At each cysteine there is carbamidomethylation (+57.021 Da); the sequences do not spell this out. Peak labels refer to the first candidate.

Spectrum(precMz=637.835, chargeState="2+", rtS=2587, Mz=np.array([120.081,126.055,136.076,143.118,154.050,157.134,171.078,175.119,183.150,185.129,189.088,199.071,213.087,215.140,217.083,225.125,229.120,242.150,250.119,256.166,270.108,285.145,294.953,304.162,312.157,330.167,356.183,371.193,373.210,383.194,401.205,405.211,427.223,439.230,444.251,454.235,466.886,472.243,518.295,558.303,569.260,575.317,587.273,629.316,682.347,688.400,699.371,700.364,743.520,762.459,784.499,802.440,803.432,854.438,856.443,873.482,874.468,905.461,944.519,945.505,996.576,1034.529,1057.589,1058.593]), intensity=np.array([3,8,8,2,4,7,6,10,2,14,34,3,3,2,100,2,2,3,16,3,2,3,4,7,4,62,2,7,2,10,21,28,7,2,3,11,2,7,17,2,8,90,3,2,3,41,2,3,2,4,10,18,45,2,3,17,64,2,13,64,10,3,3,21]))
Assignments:
- y1 +R, 175.119
- y2 +E, 304.162
- y3 +T, 405.211
- y4 +L, 518.295
- y5 +G, 575.317
- y6 +L, 688.400
- y7 +N[Deamidated], 803.432
- y8 +A, 874.468
- y9 +A, 945.505
- y10 +L, 1058.593
- b2 +SE, 217.083
- b3 +L, 330.167
- b4 +A, 401.205
- b5 +A, 472.243
- b6 +N[Deamidated], 587.273
- b2-H2O, 199.071
- b3-H2O, 312.157
- b4-H2O, 383.194
- b5-H2O, 454.235
- b6-H2O, 569.260
- b7-H2O, 682.347
- a2, 189.088
- a4, 373.210
- prec-NH3++, 629.316
- int LA-CO, 157.134
- int LA, 185.129
- int LT, 215.140
- int N[Deamidated]L, 229.120
- int LAA, 256.166
- int LAAN[Deamidated], 371.193
Candidate: SELAAN[Deamidated]LGLTER
Match probability: 0.99
Formula: C53H91N15O21; Bond coverage: 10 of 11; Protein: Homeobox protein CDX-1 (CDX1, P47902); Residues: 185-196; Taxon: Homo sapiens; Stretches of unproven order: S1-E2

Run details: Sample origin: Homo sapiens. The digestion used trypsin. MS2 fragmentation method: HCD.